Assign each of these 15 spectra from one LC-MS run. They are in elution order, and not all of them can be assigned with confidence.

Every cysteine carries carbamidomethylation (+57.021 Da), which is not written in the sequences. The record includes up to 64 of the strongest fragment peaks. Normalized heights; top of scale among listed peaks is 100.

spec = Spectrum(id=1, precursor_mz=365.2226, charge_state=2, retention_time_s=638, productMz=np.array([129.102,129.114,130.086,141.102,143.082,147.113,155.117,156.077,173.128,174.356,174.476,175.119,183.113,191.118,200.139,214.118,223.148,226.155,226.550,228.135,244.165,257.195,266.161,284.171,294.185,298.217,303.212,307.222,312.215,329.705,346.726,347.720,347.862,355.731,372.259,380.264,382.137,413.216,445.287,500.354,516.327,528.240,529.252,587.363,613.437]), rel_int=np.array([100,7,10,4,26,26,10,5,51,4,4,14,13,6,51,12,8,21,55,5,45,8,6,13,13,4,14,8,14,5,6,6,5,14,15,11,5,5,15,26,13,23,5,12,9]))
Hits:
- AAAAAAKR (prob. 99%)
Mass error: +1.8 ppm
Bonds covered: 6 of 7
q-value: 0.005
Stretches of unproven order: none
Ion assignments:
129.114,immonium R
143.082,b2
175.119,y1
214.118,b3
223.148,y4²⁺
294.185,y6²⁺
303.212,y2
329.705,y7²⁺
445.287,y4
516.327,y5
587.363,y6

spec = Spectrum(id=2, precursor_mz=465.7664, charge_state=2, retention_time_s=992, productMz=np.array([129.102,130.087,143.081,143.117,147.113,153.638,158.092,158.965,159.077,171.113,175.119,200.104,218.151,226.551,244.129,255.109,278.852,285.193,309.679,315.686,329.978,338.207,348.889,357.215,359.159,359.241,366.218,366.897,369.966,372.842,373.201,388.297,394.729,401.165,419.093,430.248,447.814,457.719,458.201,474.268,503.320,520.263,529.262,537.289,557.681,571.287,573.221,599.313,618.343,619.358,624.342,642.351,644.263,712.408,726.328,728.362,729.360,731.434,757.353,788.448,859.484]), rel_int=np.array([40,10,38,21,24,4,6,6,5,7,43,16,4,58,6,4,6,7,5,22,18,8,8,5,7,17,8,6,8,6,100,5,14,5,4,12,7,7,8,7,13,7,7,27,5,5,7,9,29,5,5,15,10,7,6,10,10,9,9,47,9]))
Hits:
- AAGLDDKIK (prob. 99%)
Mass error: +0.1 ppm
Bonds covered: 7 of 8
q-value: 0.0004
Stretches of unproven order: K7-I8
Ion assignments:
129.102,y1-H2O
130.087,y1-NH3
143.081,b2
147.113,y1
200.104,b3
309.679,y5²⁺
357.215,y6-H2O²⁺
359.159,internal DDK
366.218,y6²⁺
388.297,y3
394.729,y7²⁺
401.165,internal GLDD
430.248,y8²⁺
503.320,y4
618.343,y5
731.434,y6
788.448,y7
859.484,y8

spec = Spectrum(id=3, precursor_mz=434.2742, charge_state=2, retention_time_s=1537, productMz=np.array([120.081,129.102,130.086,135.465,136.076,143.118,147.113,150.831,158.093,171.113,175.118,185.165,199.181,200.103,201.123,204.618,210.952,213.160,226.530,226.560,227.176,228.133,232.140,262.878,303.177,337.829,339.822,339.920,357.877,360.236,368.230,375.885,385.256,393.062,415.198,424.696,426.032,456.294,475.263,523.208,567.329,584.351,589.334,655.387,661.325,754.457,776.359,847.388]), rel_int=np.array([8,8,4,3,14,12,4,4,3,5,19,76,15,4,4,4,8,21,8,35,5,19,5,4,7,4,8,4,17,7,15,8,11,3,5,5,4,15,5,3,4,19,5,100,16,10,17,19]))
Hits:
- LVAQAPIR (prob. 99%)
Mass error: +0.1 ppm
Bonds covered: 6 of 7
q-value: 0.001
Stretches of unproven order: P6-I7
Ion assignments:
143.118,internal VA-CO
158.093,y1-NH3
171.113,internal VA
175.118,y1
185.165,a2
200.103,internal AQ
213.160,b2
368.230,y3-NH3
385.256,y3
456.294,y4
567.329,y5-NH3
584.351,y5
655.387,y6
754.457,y7

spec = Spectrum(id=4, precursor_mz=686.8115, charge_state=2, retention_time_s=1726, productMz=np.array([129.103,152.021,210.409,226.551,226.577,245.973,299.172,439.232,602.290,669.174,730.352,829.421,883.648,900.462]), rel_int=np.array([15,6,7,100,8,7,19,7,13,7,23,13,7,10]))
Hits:
- EDGGNAVQYTYR (prob. 90%)
Mass error: +2.1 ppm
Bonds covered: 5 of 11
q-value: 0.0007
Stretches of unproven order: E1-N5, T10-R12
Ion assignments:
299.172,internal AVQ
439.232,y3
602.290,y4
730.352,y5
829.421,y6
900.462,y7

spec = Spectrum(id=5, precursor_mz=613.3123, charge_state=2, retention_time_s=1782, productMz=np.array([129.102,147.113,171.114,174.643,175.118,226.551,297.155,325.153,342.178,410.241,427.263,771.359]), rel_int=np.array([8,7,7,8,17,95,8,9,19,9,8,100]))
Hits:
- LGNGIPASPEDR (prob. 90%)
Mass error: +0.1 ppm
Bonds covered: 4 of 11
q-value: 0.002
Stretches of unproven order: L1-G2, N3-G4, P6-D11
Ion assignments:
171.114,b2
175.118,y1
325.153,b4-NH3
342.178,b4
771.359,y7

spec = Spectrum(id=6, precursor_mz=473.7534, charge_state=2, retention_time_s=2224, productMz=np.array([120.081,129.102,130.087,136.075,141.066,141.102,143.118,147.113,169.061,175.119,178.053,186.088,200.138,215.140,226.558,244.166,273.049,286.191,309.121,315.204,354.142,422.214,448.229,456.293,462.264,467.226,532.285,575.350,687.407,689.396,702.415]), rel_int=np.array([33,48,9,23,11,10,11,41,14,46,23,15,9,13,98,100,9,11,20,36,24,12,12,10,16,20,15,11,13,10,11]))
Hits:
- EGANLFAPK (prob. 99%)
Mass error: +0.3 ppm
Bonds covered: 6 of 8
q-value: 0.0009
Stretches of unproven order: E1-A3
Ion assignments:
120.081,immonium F
129.102,y1-H2O
130.087,y1-NH3
147.113,y1
169.061,b2-H2O
186.088,internal AN
244.166,y2
315.204,y3
354.142,b4-H2O
462.264,y4
467.226,b5-H2O
575.350,y5
689.396,y6

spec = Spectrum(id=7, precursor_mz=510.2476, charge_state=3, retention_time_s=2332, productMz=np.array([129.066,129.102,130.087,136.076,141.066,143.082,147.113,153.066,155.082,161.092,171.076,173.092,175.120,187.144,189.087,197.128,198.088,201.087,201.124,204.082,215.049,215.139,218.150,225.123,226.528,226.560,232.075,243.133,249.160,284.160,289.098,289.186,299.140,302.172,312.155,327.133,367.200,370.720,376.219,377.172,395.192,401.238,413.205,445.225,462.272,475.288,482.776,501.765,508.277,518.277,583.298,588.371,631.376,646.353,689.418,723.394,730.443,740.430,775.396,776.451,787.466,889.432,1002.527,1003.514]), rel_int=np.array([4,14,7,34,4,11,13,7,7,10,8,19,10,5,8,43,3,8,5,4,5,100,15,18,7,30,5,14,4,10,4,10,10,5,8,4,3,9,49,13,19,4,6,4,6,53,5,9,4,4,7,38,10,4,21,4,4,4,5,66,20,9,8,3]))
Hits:
- AEYYLNEKDLDR (prob. 90%)
Mass error: +0.3 ppm
Bonds covered: 7 of 11
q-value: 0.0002
Stretches of unproven order: A1-E2, K8-D11
Ion assignments:
136.076,immonium Y
173.092,a2
175.120,y1
201.087,b2
445.225,y7²⁺
501.765,y8²⁺
583.298,y9²⁺
646.353,y5
775.396,y6
889.432,y7
1002.527,y8
Probably co-isolated: ELSTLVSAAK, 2+, precursor 509.79. Ions: y1 147.113, y2 218.150, b2 243.133, y3 289.186, y4 376.219, y5 475.288, y6 588.371, y7 689.418, y8 776.451

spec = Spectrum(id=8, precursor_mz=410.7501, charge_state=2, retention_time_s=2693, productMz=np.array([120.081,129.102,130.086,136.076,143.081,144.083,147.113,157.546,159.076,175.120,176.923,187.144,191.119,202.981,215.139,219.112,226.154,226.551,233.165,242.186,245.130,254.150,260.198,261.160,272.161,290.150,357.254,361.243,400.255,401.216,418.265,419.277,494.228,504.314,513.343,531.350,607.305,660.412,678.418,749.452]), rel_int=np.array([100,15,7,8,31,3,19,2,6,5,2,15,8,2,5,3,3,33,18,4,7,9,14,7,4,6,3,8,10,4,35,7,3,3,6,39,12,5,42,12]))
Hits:
- AAFLGTLK (prob. 99%)
Mass error: +0.3 ppm
Bonds covered: 7 of 7
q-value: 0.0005
Stretches of unproven order: none
Ion assignments:
120.081,immonium F
129.102,y1-H2O
130.086,y1-NH3
143.081,b2
144.083,b2+i
147.113,y1
159.076,internal GT
187.144,internal TL-CO
191.119,internal AF-CO
215.139,internal TL
219.112,internal AF
233.165,internal FL-CO
242.186,y2-H2O
254.150,internal LGT-H2O
260.198,y2
261.160,internal FL
272.161,internal LGT
290.150,b3
361.243,y3
400.255,y4-H2O
418.265,y4
513.343,y5-H2O
531.350,y5
660.412,y6-H2O
678.418,y6
749.452,y7

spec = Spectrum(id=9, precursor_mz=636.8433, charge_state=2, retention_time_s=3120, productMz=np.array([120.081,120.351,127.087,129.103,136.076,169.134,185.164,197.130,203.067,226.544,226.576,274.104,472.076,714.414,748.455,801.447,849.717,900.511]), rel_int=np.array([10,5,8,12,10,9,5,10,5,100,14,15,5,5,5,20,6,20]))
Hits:
- SDAVVSVLPTER (prob. 90%)
Mass error: -0.1 ppm
Bonds covered: 5 of 11
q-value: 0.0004
Stretches of unproven order: S1-D2, V7-R12
Ion assignments:
203.067,b2
274.104,b3
714.414,y6
801.447,y7
900.511,y8

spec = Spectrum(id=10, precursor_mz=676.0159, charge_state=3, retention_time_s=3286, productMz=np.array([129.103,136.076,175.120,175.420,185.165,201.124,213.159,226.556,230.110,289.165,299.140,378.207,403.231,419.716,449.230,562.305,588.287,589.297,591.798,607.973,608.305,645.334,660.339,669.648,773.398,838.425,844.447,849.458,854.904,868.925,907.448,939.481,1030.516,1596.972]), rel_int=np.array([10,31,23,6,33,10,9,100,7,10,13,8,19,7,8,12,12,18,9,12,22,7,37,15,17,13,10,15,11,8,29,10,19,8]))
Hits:
- VLNDGRQNVGEAIAADIDR (prob. 90%)
Mass error: +1.0 ppm
Bonds covered: 8 of 18
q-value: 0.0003
Stretches of unproven order: V1-L2, N3-N8, G10-E11, A12-I13, A15-D16, I17-D18
Ion assignments:
175.120,y1
185.165,a2
213.159,b2
378.207,y7-H2O²⁺
403.231,y3
449.230,b8²⁺
589.297,y5
591.798,b11²⁺
660.339,y6
844.447,y8
907.448,y17²⁺
1030.516,y10

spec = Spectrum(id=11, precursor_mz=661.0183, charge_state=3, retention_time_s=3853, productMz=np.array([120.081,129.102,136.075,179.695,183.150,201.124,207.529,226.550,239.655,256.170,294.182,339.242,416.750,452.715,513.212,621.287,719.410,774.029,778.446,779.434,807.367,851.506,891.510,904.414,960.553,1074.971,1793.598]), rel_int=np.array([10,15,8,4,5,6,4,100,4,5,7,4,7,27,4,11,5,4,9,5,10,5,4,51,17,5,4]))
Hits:
- GAPIKPVDISVPWNDSTGK (prob. 60%)
Ion assignments:
129.102,y1-H2O
339.242,internal PIK
452.715,y8²⁺
513.212,internal PWND
621.287,y6
778.446,b8
807.367,y7
904.414,y8
960.553,b10-H2O

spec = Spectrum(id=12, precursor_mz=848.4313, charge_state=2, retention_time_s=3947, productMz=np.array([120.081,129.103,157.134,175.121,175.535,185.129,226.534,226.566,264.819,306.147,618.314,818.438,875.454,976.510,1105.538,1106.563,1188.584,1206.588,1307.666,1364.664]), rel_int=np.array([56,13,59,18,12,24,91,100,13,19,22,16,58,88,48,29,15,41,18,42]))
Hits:
- AIFGTTETGSLLNSER (prob. 99%)
Mass error: +0.3 ppm
Bonds covered: 10 of 15
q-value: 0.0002
Stretches of unproven order: A1-I2, S10-L11, L12-E15
Ion assignments:
120.081,immonium F
157.134,a2
175.121,y1
185.129,b2
306.147,internal FGT
618.314,y5
818.438,y7
875.454,y8
976.510,y9
1105.538,y10
1188.584,y11-H2O
1206.588,y11
1307.666,y12
1364.664,y13

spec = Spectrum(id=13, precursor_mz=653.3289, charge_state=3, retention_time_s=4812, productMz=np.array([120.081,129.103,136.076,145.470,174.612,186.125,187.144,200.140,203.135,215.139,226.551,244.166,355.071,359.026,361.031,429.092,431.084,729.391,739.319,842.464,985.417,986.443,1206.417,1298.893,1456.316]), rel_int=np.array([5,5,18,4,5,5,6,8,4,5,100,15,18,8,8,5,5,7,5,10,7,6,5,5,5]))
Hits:
- YGHFYAYTLIDELQPK (prob. 90%)
Mass error: +1.4 ppm
Bonds covered: 4 of 15
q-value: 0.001
Stretches of unproven order: Y1-A6, Y7-L9, D11-Q14, P15-K16
Ion assignments:
120.081,immonium F
129.103,y1-H2O
136.076,immonium Y
244.166,y2
729.391,y6
739.319,b6
842.464,y7
985.417,b8-H2O

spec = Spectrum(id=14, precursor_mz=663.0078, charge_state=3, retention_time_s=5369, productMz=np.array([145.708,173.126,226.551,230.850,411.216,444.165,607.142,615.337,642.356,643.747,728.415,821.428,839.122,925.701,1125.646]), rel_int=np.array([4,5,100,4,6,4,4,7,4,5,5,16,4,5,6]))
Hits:
- LSM[Oxidation]AEQDAVNALLHFGVR (prob. 60%)
Ion assignments:
173.126,a2
615.337,y5
728.415,y6
1125.646,y10

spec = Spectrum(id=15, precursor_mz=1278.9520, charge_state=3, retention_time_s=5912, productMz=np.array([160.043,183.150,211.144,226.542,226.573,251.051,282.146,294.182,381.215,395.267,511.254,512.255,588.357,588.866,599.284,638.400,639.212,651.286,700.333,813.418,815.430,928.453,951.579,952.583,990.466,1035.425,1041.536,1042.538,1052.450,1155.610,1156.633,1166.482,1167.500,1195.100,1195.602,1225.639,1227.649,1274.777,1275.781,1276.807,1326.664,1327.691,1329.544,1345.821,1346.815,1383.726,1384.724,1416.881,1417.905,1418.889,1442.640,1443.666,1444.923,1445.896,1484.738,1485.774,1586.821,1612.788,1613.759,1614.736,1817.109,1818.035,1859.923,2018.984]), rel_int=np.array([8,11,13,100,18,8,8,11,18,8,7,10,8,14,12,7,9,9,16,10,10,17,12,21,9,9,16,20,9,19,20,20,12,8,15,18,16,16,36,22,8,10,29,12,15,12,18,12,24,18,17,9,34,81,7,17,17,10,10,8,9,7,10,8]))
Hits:
- SPHIIFESADLDQATNWALLGILYNTGQDCTAGSR (prob. 60%)
Ion assignments:
651.286,y6
990.466,b18-NH3²⁺
1166.482,y11
1326.664,b24-NH3²⁺
1329.544,y12
1442.640,y13
Probably co-isolated: GLPITEALRPLIAVPTTAGTGSETTGTAILDITSMSFK, 3+, precursor 1277.69. Ions: y2 294.182, y3 381.215, y4 512.255, y5 599.284, y6 700.333, y7 813.418, y11 1225.639, b12 1274.777, b13 1345.821

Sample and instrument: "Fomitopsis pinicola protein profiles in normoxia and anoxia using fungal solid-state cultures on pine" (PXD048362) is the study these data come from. The sample was prepared from Fomitopsis pinicola. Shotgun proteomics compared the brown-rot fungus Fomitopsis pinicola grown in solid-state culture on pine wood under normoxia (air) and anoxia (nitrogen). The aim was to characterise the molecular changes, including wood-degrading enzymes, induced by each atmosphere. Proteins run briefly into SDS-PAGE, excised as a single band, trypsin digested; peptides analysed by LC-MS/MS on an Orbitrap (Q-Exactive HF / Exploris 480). Digest: trypsin. Instrument = Orbitrap Exploris 480.